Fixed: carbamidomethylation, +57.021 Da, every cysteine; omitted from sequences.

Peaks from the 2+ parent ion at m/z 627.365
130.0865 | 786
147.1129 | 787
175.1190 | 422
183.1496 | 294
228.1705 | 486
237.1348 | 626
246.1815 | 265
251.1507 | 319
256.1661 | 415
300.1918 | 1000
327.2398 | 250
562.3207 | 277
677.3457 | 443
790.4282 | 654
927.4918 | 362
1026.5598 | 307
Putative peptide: VKVHLDSTQVK
Confidence: 0.99
Close rivals: none
Formula: C55H96N16O17 | Calculated mass: 1252.7139 Da | Share of listed intensity explained: 72% | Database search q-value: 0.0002 | Protein: Cartilage intermediate layer protein (CILP, F7C2J3) | Species: Equus caballus | Measured neutral mass: 1252.715 Da | Residues the ladder does not order: V1-K2, S7-Q9
Peak labels: 130.0865 = y1-NH3 | 147.1129 = y1 | 228.1705 = b2 | 237.1348 = VH internal | 246.1815 = y2 | 251.1507 = HL internal | 327.2398 = b3 | 562.3207 = y5 | 677.3457 = y6 | 790.4282 = y7 | 927.4918 = y8 | 1026.5598 = y9

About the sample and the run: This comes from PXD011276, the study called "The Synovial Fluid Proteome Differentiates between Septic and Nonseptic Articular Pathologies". The biological material was derived from Equus caballus. Synovial fluid treated with hyaluronidase, low-abundance proteins enriched with ProteoMiner beads, on-bead trypsin digestion with RapiGest; nano-LC C18 2 h gradient, Q Exactive HF positive DDA top12 HCD; Progenesis QI label-free quantification. Sample conditions: material: synovial fluid; health: osteochondrosis; extract: ProteoMiner low-abundance protein enrichment, on-bead tryptic digest. Peptides were produced with trypsin as the protease.